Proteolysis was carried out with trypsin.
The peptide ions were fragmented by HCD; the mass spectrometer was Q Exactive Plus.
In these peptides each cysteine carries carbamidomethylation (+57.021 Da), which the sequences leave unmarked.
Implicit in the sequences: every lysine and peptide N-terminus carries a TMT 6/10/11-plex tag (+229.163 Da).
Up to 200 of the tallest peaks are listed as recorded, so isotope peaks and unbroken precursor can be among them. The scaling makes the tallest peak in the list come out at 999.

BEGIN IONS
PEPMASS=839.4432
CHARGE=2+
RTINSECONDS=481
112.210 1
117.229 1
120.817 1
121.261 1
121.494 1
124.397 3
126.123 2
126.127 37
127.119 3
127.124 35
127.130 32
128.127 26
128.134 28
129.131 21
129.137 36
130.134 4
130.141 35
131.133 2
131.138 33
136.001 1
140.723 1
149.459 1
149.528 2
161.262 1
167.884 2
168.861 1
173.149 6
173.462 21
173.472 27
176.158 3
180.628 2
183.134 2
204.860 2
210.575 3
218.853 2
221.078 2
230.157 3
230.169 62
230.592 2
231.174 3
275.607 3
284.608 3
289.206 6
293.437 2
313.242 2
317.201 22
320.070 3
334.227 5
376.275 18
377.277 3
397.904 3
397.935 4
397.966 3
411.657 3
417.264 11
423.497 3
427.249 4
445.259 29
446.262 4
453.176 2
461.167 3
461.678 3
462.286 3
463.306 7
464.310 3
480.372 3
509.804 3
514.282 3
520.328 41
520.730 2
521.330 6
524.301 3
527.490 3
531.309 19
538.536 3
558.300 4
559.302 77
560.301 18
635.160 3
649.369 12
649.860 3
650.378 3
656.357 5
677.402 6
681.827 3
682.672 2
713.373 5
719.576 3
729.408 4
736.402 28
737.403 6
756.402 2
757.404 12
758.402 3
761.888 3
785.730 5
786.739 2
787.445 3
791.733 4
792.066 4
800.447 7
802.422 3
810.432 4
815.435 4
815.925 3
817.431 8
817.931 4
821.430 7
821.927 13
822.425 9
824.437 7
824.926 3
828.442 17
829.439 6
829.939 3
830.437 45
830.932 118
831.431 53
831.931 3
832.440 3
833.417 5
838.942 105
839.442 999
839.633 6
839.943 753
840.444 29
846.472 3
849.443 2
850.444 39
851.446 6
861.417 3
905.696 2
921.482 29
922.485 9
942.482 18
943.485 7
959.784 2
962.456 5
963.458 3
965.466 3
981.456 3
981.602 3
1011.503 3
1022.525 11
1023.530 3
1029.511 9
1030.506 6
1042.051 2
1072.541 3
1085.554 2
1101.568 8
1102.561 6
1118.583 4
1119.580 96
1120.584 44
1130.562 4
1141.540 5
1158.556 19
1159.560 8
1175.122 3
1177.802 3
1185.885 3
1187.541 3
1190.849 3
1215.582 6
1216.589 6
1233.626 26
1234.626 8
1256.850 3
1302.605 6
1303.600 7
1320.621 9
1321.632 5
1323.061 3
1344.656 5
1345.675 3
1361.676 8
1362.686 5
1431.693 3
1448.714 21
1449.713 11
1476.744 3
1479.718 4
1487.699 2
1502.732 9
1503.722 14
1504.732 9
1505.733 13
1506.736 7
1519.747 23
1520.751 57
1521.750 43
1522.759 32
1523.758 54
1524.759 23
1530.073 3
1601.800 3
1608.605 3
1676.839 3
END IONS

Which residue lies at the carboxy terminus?
K, that is, lysine.

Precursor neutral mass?
1676.872 Da, the result of (m/z minus 1.00728) times 2.

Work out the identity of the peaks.
tag reporter = 126.123 | tag reporter = 126.127 | tag reporter = 127.119 | tag reporter = 127.124 | tag reporter = 127.130 | tag reporter = 128.127 | tag reporter = 128.134 | tag reporter = 129.131 | tag reporter = 129.137 | tag reporter = 130.134 | tag reporter = 130.141 | tag reporter = 131.133 | tag reporter = 131.138 | tag ion = 230.169 | tag ion 13C = 231.174 | a1 = 289.206 | b1 = 317.201 | y1 = 376.275 | y1 13C = 377.277 | a2 = 417.264 | b2-H2O = 427.249 | b2 = 445.259 | b2 13C = 446.262 | y2 = 463.306 | y2 13C = 464.310 | y3 = 520.328 | y3 13C = 521.330 | a3 = 531.309 | b3 = 559.302 | b3 13C = 560.301 | y4 = 649.369 | y4 13C = 650.378 | b4 = 656.357 | a5 = 729.408 | y5 = 736.402 | y5 13C = 737.403 | b5 = 757.404 | b5 13C = 758.402 | a6 = 800.447 | b6-H2O = 810.432 | b6 = 828.442 | b6 13C = 829.439 | p-H2O(2+) = 830.437 | p-NH3(2+) = 830.932 | p-NH3(2+) 13C = 831.431 | p-NH3(2+) 13C2 = 831.931 | y6-NH3 = 833.417 | p(2+) = 839.442 | p(2+) 13C = 839.943 | p(2+) 13C2 = 840.444 | y6 = 850.444 | y6 13C = 851.446 | y7 = 921.482 | y7 13C = 922.485 | b7 = 942.482 | b7 13C = 943.485 | b8-H2O = 1011.503 | y8 = 1022.525 | y8 13C = 1023.530 | b8 = 1029.511 | b8 13C = 1030.506 | y9-H2O = 1101.568 | y9 = 1119.580 | y9 13C = 1120.584 | a9 = 1130.562 | b9 = 1158.556 | b9 13C = 1159.560 | b10 = 1215.582 | b10 13C = 1216.589 | y10 = 1233.626 | y10 13C = 1234.626 | b11 = 1302.605 | b11 13C = 1303.600 | y11-NH3 = 1344.656 | y11 = 1361.676 | y11 13C = 1362.686

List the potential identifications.
* SQNPTANSEGSK, probability 99%

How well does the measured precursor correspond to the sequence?
The calculated value is m/z 839.4440, and the resulting error is -1.0 ppm.

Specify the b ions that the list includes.
b1, b2, b3, b4, b5, b6, b7, b8, b9, b10 and b11.

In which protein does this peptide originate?
Putative GTP-binding protein (CTHT_0028020, G0S7G1, Chaetomium thermophilum), residues 217 to 228.